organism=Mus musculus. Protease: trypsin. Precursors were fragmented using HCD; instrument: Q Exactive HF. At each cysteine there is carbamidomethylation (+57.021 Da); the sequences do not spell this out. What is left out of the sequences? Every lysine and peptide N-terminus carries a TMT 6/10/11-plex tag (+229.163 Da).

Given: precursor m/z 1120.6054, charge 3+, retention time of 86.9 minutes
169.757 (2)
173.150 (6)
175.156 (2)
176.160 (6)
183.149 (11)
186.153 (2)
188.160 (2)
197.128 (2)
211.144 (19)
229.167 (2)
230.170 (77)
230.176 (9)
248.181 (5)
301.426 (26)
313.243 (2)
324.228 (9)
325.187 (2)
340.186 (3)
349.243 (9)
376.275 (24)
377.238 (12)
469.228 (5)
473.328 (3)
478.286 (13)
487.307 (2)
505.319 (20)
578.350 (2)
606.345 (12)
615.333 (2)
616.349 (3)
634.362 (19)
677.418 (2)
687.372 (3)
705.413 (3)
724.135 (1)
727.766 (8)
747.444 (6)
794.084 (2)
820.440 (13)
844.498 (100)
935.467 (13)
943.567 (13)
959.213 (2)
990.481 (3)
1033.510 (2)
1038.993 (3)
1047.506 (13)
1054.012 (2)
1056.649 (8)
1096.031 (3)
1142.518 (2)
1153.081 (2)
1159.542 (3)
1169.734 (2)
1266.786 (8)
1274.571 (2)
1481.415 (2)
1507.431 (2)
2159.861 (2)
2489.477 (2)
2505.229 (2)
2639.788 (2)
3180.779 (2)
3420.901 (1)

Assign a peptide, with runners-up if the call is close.
- FTQVDDNKEEEGENPLLVPLEEK, probability 99%

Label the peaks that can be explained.
mz,ion
376.275,y1
505.319,y2
634.362,y3
747.444,y4
844.498,y5
943.567,y6
1056.649,y7
1169.734,y8
1266.786,y9
377.238,b1
478.286,b2
606.345,b3
705.413,b4
820.440,b5
935.467,b6
990.481,b13^2
1047.506,b14^2
1096.031,b15^2
487.307,y2-H2O
616.349,y3-H2O
1038.993,b14-NH3^2
349.243,a1
578.350,a3
677.418,a4
183.149,int. PL-CO
197.128,int. VP
211.144,int. PL
324.228,int. PLL
325.187,int. NPL
340.186,int. PLE
469.228,int. PLEE
230.170,whole tag

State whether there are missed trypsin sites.
Uncut after K8; total 1.

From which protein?
pre-rRNA 2'-O-ribose RNA methyltransferase FTSJ3 (Ftsj3, Q9DBE9), residues 492 to 514.

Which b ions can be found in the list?
b1, b2, b3, b4, b5, b6, b13, b14 and b15.

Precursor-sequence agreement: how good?
The expected m/z is 1120.5990, making the error +5.7 ppm.